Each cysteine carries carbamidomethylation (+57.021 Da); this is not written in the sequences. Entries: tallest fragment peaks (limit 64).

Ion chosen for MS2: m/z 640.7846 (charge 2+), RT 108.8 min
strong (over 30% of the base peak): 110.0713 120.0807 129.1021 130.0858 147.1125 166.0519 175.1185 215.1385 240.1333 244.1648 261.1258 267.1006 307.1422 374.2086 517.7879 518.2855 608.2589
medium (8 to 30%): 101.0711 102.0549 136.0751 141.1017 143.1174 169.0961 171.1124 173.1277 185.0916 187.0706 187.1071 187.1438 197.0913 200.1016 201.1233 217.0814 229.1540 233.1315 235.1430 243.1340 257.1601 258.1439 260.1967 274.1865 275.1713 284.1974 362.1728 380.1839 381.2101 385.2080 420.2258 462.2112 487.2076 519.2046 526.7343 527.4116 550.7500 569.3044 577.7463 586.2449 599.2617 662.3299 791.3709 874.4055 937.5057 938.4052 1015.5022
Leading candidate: (ac)-TAQM(ox)ENQLCK (prob. 0.99)
PTMs: acetylation on the N-terminus and oxidation on M4 | Elemental formula: C50H85N15O20S2 | Precursor error: +0.8 ppm | Matched intensity: 27% | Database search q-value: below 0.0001 | Protein's organism: Danio rerio
Fragment annotation:
y1: 147.1125
y2: 307.1422
y3: 420.2258
y5: 662.3299
y6: 791.3709
y7: 938.4052
y1-H2O: 129.1021
y1-NH3: 130.0858
y7-CH4SO: 874.4055
b2-H2O: 197.0913
a2: 187.1071
immonium Q: 101.0711
immonium E: 102.0549

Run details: The sample is from Danio rerio. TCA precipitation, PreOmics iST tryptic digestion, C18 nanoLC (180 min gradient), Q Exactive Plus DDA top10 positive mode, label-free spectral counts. Sample conditions: material: whole brain homogenate. Enzymatic digestion was performed using trypsin.